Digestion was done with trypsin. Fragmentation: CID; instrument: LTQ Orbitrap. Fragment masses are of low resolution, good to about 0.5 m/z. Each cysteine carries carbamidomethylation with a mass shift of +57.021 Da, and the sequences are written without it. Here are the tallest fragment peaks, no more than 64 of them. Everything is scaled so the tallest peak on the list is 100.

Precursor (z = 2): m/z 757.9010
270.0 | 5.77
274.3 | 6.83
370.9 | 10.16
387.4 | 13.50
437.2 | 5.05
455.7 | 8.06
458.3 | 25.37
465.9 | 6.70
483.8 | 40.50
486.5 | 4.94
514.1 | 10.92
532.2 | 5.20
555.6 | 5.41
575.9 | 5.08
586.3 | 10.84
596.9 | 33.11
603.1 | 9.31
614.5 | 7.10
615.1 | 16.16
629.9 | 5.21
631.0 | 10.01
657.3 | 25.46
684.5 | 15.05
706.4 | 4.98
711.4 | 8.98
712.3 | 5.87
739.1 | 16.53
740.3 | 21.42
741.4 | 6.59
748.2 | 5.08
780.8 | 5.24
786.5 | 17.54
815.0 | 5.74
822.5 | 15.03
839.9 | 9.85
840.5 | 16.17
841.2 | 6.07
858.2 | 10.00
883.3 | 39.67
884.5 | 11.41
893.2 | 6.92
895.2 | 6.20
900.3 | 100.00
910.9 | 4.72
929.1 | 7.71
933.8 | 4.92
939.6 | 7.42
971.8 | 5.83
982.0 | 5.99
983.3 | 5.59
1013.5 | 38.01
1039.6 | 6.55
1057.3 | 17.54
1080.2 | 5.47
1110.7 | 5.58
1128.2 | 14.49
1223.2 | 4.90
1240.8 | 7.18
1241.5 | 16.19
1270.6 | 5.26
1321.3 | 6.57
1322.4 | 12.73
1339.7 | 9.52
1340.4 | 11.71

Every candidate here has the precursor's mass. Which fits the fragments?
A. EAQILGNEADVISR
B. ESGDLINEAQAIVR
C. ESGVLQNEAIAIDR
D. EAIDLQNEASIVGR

Best fit: B

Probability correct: 0.99
Ion assignments:
  370.9 b4-H2O
  387.4 y3
  458.3 y4
  586.3 y5
  596.9 b6-H2O
  615.1 b6
  657.3 y6
  786.5 y7
  841.2 b8-NH3
  858.2 b8
  883.3 y8-NH3
  884.5 y8-NH3 iso1
  900.3 y8
  929.1 b9
  1013.5 y9
  1057.3 b10
  1128.2 b11
  1241.5 y11 or b12
  1340.4 b13